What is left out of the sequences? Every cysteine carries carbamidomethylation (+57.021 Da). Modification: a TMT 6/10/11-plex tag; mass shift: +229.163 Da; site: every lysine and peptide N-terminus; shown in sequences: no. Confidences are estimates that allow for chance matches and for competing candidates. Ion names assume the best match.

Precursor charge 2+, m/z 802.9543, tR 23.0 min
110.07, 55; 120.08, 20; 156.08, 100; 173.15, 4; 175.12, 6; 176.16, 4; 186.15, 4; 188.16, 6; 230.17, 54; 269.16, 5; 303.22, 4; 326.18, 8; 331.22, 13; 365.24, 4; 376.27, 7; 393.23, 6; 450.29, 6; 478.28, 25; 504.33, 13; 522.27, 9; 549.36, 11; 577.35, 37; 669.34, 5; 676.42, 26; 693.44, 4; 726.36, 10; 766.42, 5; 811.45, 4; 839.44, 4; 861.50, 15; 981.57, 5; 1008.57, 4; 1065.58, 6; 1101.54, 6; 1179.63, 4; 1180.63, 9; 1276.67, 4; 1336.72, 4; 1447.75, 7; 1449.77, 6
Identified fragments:
175.12: y1 +R
1276.67: y10
230.17: whole tag
Rank 1: VNWYLNGQLIR, probability 0.60

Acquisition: For digestion, trypsin was used. How were the ions fragmented? By HCD.